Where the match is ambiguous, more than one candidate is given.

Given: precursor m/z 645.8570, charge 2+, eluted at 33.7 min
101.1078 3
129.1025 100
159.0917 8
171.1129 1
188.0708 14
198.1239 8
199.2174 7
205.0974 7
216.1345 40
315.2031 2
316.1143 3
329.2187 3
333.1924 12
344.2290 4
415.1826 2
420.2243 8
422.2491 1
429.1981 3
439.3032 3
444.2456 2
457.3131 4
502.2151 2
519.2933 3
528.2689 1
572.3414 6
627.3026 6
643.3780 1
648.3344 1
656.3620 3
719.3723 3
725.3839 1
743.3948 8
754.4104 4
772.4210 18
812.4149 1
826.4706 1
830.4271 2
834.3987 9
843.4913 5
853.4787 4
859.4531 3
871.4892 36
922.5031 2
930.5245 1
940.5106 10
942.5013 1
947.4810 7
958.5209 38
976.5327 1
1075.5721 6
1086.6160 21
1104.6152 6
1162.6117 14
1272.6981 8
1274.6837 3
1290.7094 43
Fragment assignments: y1 +W 205.0974, y2 +K 333.1924, y3 +S 420.2243, y4 +V 519.2933, y5 +E 648.3344, y6 +A 719.3723, y7 +D 834.3987, y8 +L 947.4810, y9 +K 1075.5721, y10 +S 1162.6117, b2 +KS 216.1345, b3 +K 344.2290, b4 +L 457.3131, b5 +D 572.3414, b6 +A 643.3780, b7 +E 772.4210, b8 +V 871.4892, b9 +S 958.5209, b10 +K 1086.6160, b2-H2O 198.1239, b4-H2O 439.3032, b7-H2O 754.4104, b8-H2O 853.4787, b9-H2O 940.5106, a1 101.1078, a8 843.4913, a9 930.5245, prec 1290.7094, VSK internal 315.2031, DAE internal 316.1143, SKL internal 329.2187, DAEV internal 415.1826, LDAE internal 429.1981, SKLD internal 444.2456, imm. W 159.0917
ID: KSKLDAEVSKW
Probability: 0.99
Modifications: none; Elemental formula: C58H95N15O18; Calculated monoisotopic mass: 1289.6980 Da; Protein match: Catenin alpha-1 (CTNNA1, P35221); Residues: 695-705; Observed mass: 1289.699 Da; Order taken from the database: none

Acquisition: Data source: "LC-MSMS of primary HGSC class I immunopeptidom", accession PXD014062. Sample: Homo sapiens. Recorded for this sample: material: ovarian tumor tissue; clinical group: high-grade serous ovarian carcinoma; extract: MHC class I immunoprecipitated peptides (W6/32). The analysis was done without digesting the sample with a protease. The mass spectrometer was Q Exactive HF.